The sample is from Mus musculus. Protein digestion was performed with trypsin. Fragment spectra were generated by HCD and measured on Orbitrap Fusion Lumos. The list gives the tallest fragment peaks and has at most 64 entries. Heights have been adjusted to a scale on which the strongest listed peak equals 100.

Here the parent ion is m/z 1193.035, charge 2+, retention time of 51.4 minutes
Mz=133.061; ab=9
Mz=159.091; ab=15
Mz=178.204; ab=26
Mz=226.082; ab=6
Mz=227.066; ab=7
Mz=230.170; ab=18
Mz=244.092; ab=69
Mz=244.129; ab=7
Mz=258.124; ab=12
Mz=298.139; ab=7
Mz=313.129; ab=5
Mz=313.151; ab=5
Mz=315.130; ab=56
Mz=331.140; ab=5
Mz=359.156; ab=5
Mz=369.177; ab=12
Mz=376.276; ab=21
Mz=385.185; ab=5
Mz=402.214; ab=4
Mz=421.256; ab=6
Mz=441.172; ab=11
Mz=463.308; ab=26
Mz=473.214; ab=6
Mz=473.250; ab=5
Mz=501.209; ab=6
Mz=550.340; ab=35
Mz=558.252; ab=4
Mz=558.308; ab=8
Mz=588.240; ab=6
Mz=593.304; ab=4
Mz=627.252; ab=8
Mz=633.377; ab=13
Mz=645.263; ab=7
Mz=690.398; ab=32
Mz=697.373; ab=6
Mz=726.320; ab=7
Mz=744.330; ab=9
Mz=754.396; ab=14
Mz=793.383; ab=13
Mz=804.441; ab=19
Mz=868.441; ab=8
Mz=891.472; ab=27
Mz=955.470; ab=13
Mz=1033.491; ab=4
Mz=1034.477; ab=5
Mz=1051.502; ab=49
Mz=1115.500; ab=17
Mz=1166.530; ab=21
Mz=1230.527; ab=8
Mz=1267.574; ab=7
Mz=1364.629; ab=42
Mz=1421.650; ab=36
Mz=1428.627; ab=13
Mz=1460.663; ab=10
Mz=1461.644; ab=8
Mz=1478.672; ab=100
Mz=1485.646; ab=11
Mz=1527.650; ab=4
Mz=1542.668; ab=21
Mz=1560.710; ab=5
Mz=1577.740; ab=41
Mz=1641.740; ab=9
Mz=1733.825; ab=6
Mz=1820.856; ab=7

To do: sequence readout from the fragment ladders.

For the precursor at m/z 1193.035 in charge state 2+, the neutral mass is 2384.055 Da.

Starting from water plus a proton (19.018), the y series reads from the C-terminus:
y1 376.276: +357.258 = K(+229.16)
y2 463.308: +87.032 = S
y3 550.340: +87.032 = S
y4 697.373: +147.033 = M(+15.99)
y5 754.396: +57.023 = G
y6 868.441: +114.045 = N
y7 955.470: +87.029 = S
y8 1115.500: +160.030 = C(+57.02)
y9 1230.527: +115.027 = D
y11 1428.627: +198.100 = a gap that could be P + T
y12 1485.646: +57.019 = G
y13 1542.668: +57.022 = G
y14 1641.740: +99.072 = V
End of the y ladder to MH+: 743.32 = an unassigned stretch

Start at 1.007 (a proton) and follow the b series from the N-terminus:
b2 244.092: +243.085 = a gap that could be D + Q, or E + N, or G + W
b3 315.130: +71.038 = A
b4 501.209: +186.079 = W
b5 588.240: +87.031 = S
b6 645.263: +57.023 = G
b7 744.330: +99.067 = V

Combined: <243.085>AWSGVVGG<198.100>DC(+57.02)SNGM(+15.99)SSK(+229.16). These steps give only the mass of each gap.

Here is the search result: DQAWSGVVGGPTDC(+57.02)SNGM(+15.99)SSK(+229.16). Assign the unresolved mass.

243.085: DQ, 243.086 by calculation
198.100: PT, 198.100 by calculation
Calculated mass 2384.058 Da; observed 2384.055 Da.

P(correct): 99%
Assigned peaks:
376.276	y1
463.308	y2
550.340	y3
697.373	y4
754.396	y5
868.441	y6
955.470	y7
1115.500	y8
1230.527	y9
1428.627	y11
1485.646	y12
1542.668	y13
1641.740	y14
244.092	b2
315.130	b3
501.209	b4
588.240	b5
645.263	b6
744.330	b7
633.377	y4-CH4SO
690.398	y5-CH4SO
804.441	y6-CH4SO
891.472	y7-CH4SO
1051.502	y8-CH4SO
1166.530	y9-CH4SO
1267.574	y10-CH4SO
1364.629	y11-CH4SO
1421.650	y12-CH4SO
1478.672	y13-CH4SO
1577.740	y14-CH4SO
1733.825	y16-CH4SO
1820.856	y17-CH4SO
226.082	b2-H2O
227.066	b2-NH3
627.252	b6-H2O
726.320	b7-H2O
473.214	a4
244.129	SGV internal
313.129	WSG-H2O internal
313.151	GGPT internal
331.140	WSG internal
159.091	immonium W
230.170	whole tag